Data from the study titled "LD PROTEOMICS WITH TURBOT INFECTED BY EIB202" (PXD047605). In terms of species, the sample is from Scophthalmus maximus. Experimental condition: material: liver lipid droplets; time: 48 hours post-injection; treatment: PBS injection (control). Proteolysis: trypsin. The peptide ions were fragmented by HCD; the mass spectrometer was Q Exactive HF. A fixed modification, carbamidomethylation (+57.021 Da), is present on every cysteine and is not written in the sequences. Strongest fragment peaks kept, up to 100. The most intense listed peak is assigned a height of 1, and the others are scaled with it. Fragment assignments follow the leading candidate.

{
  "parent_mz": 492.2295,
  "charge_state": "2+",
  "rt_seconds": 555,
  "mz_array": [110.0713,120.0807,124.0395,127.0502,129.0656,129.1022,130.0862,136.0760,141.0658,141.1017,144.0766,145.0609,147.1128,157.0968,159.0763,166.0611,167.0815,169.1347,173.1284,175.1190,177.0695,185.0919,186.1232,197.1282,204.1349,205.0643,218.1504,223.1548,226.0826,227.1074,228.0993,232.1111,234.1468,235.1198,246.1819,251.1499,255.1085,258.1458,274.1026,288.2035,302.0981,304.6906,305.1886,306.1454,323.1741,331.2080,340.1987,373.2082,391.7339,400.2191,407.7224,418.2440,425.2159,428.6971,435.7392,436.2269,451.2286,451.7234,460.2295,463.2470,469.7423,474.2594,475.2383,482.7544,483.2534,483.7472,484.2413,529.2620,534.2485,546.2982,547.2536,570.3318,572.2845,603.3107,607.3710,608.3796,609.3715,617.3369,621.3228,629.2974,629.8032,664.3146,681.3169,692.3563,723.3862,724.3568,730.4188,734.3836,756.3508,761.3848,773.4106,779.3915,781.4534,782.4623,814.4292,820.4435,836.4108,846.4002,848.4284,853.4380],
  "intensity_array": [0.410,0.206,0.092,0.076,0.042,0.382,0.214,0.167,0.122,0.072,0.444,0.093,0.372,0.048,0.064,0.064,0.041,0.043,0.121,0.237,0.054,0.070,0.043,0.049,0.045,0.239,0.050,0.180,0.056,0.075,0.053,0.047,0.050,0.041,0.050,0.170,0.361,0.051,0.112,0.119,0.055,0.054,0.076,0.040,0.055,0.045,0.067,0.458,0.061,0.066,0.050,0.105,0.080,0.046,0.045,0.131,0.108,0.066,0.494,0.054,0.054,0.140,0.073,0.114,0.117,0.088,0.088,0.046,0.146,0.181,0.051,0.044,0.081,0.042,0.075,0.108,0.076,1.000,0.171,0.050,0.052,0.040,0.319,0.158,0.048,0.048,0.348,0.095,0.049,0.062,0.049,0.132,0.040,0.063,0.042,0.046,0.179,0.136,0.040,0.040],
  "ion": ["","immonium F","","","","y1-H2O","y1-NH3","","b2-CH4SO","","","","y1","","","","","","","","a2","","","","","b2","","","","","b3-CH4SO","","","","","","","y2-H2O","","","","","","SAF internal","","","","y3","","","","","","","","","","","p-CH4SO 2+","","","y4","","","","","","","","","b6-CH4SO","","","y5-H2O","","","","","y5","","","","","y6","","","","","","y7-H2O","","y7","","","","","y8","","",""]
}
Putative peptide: M[Oxidation]GSAFTPEK, probability 99%
Modifications: oxidation on M1 | Elemental formula: C42H66N10O15S | Calculated mass: 982.4430 Da | Error: +1.5 ppm | Intensity explained: 30% | From protein: Beta-type globin (SMAX5B_020227, A0A2U9CN82) | Residues: 119-127 | Organism: Scophthalmus maximus | Measured neutral mass: 982.444 Da